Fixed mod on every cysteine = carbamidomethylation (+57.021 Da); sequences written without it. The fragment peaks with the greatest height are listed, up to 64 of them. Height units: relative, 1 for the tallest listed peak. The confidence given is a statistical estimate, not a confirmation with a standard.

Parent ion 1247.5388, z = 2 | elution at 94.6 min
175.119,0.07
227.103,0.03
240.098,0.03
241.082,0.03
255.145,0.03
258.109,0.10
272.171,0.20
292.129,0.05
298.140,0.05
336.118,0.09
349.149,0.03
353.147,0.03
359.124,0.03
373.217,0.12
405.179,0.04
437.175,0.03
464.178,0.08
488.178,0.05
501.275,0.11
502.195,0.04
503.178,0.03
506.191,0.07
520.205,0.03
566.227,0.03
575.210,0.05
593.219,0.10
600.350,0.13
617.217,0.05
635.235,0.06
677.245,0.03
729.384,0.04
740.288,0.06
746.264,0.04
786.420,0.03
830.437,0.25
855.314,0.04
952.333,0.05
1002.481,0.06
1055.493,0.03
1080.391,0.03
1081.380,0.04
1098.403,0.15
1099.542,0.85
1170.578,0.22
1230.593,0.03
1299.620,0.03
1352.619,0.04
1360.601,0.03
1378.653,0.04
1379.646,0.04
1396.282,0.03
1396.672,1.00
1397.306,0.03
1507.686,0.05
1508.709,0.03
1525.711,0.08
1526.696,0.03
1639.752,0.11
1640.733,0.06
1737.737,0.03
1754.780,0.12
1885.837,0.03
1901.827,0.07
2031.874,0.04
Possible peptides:
- DGYQEFDNEPEAPGDTEVQTPR	99%
Modifications: none | Elemental formula: C105H152N28O43 | Share of listed intensity explained: 85% | Bonds covered: 18 of 21 | From protein: Amino acid transporter transmembrane domain-containing protein (slc-36.1, O45936) | Taxon: Caenorhabditis elegans | Stretches of unproven order: D1-Y3, G14-D15
Explained peaks: 175.119: y1+, 272.171: y2+, 373.217: y3+, 501.275: y4+, 600.350: y5+, 729.384: y6+, 830.437: y7+, 1002.481: y9+, 1099.542: y10+, 1170.578: y11+, 1299.620: y12+, 1396.672: y13+, 1525.711: y14+, 1639.752: y15+, 1754.780: y16+, 1901.827: y17+, 336.118: b3+, 464.178: b4+, 593.219: b5+, 740.288: b6+, 855.314: b7+, 1098.403: b9+, 255.145: y2-NH3+, 1378.653: y13-H2O+, 1379.646: y13-NH3+, 1507.686: y14-H2O+, 1737.737: y16-NH3+, 575.210: b5-H2O+, 952.333: b8-NH3+, 1080.391: b9-H2O+, 1081.380: b9-NH3+, 227.103: EP internal, 240.098: QE-H2O internal, 258.109: QE internal, 292.129: YQ internal, 298.140: PEA internal, 349.149: GYQ internal, 405.179: QEF internal, 506.191: EFDN internal, 520.205: QEFD internal

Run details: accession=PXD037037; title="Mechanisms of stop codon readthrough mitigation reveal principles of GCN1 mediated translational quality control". The study's record names Caenorhabditis elegans and Homo sapiens. The proteins were cleaved with trypsin. Fragmentation was carried out by HCD, with Q Exactive HF as the instrument.